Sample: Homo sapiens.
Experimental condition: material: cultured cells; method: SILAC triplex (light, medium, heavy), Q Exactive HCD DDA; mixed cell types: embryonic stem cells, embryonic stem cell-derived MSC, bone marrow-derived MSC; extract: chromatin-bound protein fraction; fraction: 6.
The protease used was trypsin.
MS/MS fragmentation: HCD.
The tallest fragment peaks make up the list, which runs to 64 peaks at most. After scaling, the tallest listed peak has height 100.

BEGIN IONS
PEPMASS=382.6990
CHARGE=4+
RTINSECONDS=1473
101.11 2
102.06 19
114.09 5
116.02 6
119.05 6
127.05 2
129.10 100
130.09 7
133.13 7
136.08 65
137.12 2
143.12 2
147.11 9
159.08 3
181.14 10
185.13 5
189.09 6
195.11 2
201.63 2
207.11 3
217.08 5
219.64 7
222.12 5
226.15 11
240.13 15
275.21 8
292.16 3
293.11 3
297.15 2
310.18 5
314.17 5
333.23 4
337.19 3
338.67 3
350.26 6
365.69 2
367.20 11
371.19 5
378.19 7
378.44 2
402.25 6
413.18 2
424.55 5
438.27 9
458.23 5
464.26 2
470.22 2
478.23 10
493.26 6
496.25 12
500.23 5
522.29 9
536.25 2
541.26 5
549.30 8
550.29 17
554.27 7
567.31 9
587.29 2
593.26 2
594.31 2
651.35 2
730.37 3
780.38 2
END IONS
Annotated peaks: [(147.11, "y1 +K"), (275.21, "y2 +K"), (438.27, "y3 +Y"), (219.64, "y3++"), (567.31, "y4 +E"), (730.37, "y5 +Y"), (365.69, "y5++"), (587.29, "y9++"), (129.10, "y1-H2O"), (130.09, "y1-NH3"), (549.30, "y4-H2O"), (550.29, "y4-NH3"), (240.13, "b2-H2O"), (337.19, "b3-H2O"), (780.38, "b7-H2O"), (102.06, "a1"), (378.19, "precursor-H2O++++"), (378.44, "precursor-NH3++++"), (470.22, "internal PKED"), (541.26, "internal PKEDA"), (101.11, "imm(K)"), (136.08, "imm(Y)")]
Proposed sequence: EKPKEDAYEYKK (99%)
Theoretical neutral mass: 1526.7617 Da
Bond coverage: 6 of 11
Protein: U3 small nucleolar ribonucleoprotein protein MPP10 (MPHOSPH10, O00566)
Species: Homo sapiens
Neutral mass: 1526.767 Da
Order taken from the database: E1-P3, K4-A7